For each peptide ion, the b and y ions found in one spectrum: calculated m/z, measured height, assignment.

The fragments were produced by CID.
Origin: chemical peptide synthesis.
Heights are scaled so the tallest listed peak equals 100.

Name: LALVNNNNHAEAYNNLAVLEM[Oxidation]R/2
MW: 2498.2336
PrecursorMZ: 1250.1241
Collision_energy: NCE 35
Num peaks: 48
397.281 2 b4
451.197 22 y3
511.324 4 b5
564.281 36 y4
595.799 4 b11 2+
625.367 20 b6
631.318 4 b12 2+
655.332 4 y11 2+
663.349 55 y5
712.849 4 b13 2+
734.387 33 y6
739.410 7 b7
769.871 2 b14 2+
823.901 4 y14 2+
847.471 22 y7
853.453 9 b8
880.923 9 y15 2+
918.953 9 b17 2+
937.944 13 y16 2+
961.514 27 y8
968.487 9 b18 2+
990.512 65 b9
994.966 18 y17 2+
1025.029 11 b19 2+
1051.987 40 y18 2+
1061.549 56 b10
1075.556 51 y9
1089.551 4 b20 2+
1101.521 22 y19 2+
1158.063 18 y20 2+
1163.068 9 b21 2+
1190.591 100 b11
1193.582 7 y21 2+
1238.620 44 y10
1261.628 35 b12
1309.657 76 y11
1424.692 55 b13
1438.699 64 y12
1509.737 67 y13
1538.735 16 b14
1646.796 24 y14
1652.778 22 b15
1760.839 15 y15
1765.862 44 b16
1836.899 71 b17
1874.881 7 y16
1935.967 55 b18
1988.924 2 y17

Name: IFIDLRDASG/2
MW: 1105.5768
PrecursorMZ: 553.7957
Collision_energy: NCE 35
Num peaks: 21
163.071 3 y2
234.108 4 y3
261.160 37 b2
309.664 1 y6 2+
349.135 2 y4
374.244 8 b3
423.719 13 y8 2+
437.245 3 b7 2+
472.764 10 b8 2+
489.271 12 b4
497.254 8 y9 2+
505.237 16 y5
516.280 37 b9 2+
602.355 5 b5
618.321 15 y6
733.348 44 y7
758.456 5 b6
846.432 100 y8
873.483 2 b7
944.520 25 b8
993.500 6 y9

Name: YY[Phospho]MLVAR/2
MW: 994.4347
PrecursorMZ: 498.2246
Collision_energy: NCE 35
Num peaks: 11
175.119 9 y1
246.156 33 y2
345.224 51 y3
407.100 69 b2
458.309 30 y4
538.141 34 b3
589.349 100 y5
651.225 35 b4
750.293 13 b5
821.330 5 b6
832.379 24 y6

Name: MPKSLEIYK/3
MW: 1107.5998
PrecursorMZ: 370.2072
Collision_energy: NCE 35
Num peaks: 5
343.681 1 b6 2+
423.260 2 y3
440.761 3 y7 2+
489.287 100 y8 2+
752.419 2 y6

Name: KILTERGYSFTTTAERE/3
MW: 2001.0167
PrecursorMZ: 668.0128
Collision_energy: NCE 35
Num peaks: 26
304.162 1 y2
433.204 2 y3
456.318 5 b4
481.277 1 b8 2+
504.241 5 y4
524.793 2 b9 2+
585.361 9 b5
598.327 3 b10 2+
602.778 1 y10 2+
605.289 10 y5
631.288 2 y11 2+
648.851 5 b11 2+
699.375 3 b12 2+
706.337 10 y6
709.339 4 y12 2+
741.462 2 b6
749.899 1 b13 2+
773.860 5 y13 2+
807.384 8 y7
824.384 21 y14 2+
849.938 4 b15 2+
880.926 100 y15 2+
927.989 2 b16 2+
937.468 76 y16 2+
954.453 3 y8
1041.485 2 y9

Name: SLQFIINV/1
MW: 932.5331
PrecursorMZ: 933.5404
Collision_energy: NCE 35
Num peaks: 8
329.182 4 b3
458.297 18 y4
476.250 14 b4
589.334 67 b5
605.366 7 y5
702.419 100 b6
733.424 7 y6
816.461 57 b7

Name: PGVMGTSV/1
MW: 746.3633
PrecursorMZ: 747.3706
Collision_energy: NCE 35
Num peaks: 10
254.150 71 b3
306.166 6 y3
363.187 6 y4
385.190 84 b4
442.212 55 b5
494.228 100 y5
543.260 87 b6
593.296 19 y6
630.292 77 b7
650.318 10 y7

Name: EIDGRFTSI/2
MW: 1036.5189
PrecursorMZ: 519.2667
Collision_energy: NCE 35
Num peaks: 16
219.134 100 y2
243.134 17 b2
320.182 15 y3
358.161 2 b3
398.203 45 y7 2+
410.203 5 b7 2+
453.719 27 b8 2+
454.745 3 y8 2+
467.250 22 y4
571.283 5 b5
623.351 5 y5
680.373 28 y6
718.352 5 b6
795.400 78 y7
819.400 22 b7
906.432 12 b8

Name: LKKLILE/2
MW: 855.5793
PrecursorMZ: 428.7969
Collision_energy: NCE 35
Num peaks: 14
148.060 33 y1
242.186 18 b2
261.145 39 y2
298.728 3 b5 2+
355.270 53 b6 2+
370.281 18 b3
372.255 24 y6 2+
374.229 4 y3
483.365 17 b4
487.313 4 y4
596.449 54 b5
615.408 100 y5
709.533 58 b6
743.503 20 y6

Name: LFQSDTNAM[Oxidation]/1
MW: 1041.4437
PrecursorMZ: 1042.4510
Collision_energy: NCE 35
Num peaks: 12
351.133 2 y3
389.218 4 b3
452.181 11 y4
476.250 3 b4
567.208 8 y5
591.277 9 b5
654.240 21 y6
692.325 19 b6
782.299 25 y7
806.368 29 b7
877.405 100 b8
929.367 3 y8

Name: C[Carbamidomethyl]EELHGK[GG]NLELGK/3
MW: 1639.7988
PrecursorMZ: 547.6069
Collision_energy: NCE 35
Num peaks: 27
204.134 7 y2
290.081 14 b2
317.218 26 y3
335.137 4 b5 2+
337.198 1 y6 2+
363.647 2 b6 2+
419.123 14 b3
446.261 14 y4
458.267 6 y7 2+
484.716 13 b7 2+
486.777 28 y8 2+
532.207 9 b4
541.738 94 b8 2+
555.307 20 y9 2+
559.345 9 y5
598.280 6 b9 2+
611.849 51 y10 2+
662.801 12 b10 2+
669.266 13 b5
673.388 24 y6
676.370 100 y11 2+
719.343 7 b11 2+
726.288 12 b6
740.891 17 y12 2+
747.854 7 b12 2+
915.526 3 y7
972.547 8 y8

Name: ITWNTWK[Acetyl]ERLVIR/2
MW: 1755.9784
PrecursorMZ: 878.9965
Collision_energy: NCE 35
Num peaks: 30
288.203 9 y2
387.271 15 y3
401.218 18 b3
478.306 6 y7 2+
486.751 3 b7 2+
500.355 50 y4
515.261 7 b4
571.346 31 y8 2+
616.309 7 b5
621.870 35 y9 2+
629.322 9 b9 2+
656.457 77 y5
678.891 30 y10 2+
685.864 27 b10 2+
735.399 29 b11 2+
771.931 53 y11 2+
785.499 31 y6
791.941 6 b12 2+
802.388 18 b6
822.454 71 y12 2+
955.605 26 y7
972.494 5 b7
1101.536 6 b8
1141.684 16 y8
1242.732 6 y9
1257.637 42 b9
1356.775 10 y10
1370.722 17 b10
1469.790 31 b11
1582.874 100 b12